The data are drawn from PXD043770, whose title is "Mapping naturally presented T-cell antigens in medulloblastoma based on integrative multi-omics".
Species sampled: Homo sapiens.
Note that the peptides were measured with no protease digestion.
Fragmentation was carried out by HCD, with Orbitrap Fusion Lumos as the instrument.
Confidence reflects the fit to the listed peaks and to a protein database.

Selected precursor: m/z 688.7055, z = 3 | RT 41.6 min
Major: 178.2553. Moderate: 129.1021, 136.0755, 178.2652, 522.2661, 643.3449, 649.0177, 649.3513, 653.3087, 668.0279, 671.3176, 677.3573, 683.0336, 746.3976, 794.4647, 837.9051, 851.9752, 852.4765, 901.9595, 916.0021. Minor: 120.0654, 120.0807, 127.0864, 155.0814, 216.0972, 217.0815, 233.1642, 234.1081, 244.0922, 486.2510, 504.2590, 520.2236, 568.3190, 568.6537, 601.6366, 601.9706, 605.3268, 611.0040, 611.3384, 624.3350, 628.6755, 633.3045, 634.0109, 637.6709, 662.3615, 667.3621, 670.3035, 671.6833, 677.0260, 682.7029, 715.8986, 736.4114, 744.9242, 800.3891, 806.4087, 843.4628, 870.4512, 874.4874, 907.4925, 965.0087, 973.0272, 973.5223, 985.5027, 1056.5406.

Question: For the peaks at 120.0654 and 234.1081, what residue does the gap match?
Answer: The gap equals 114.0427 and corresponds to asparagine (N), which has a residue mass of 114.0429.

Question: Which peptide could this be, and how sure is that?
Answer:
1. GPNNHLLKNMKKIVDQNT [near certain]

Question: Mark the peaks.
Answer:
120.0654 y1
127.0864 a2
155.0814 b2
216.0972 y2-H2O
217.0815 y2-NH3
234.1081 y2
486.2510 b9-NH3++
520.2236 b5
624.3350 b11++
633.3045 b6
682.7029 parent-H2O+++
683.0336 parent-NH3+++
736.4114 b13-NH3++
744.9242 b13++
746.3976 b7
794.4647 b14++
843.4628 b15-NH3++
851.9752 b15++
852.4765 b15++ M+1
874.4874 b8
907.4925 b16-NH3++
916.0021 b16++
973.0272 b17++
973.5223 b17++ M+1

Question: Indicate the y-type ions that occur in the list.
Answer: y1 and y2.

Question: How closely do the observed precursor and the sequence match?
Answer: Computed m/z 688.7055, giving 0.0 ppm error.

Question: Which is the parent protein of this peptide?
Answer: Carboxypeptidase E (CPE, P16870), residues 206 to 223.

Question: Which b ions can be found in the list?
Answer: b2, b5, b6, b7, b8, b11, b13, b14, b15, b16 and b17.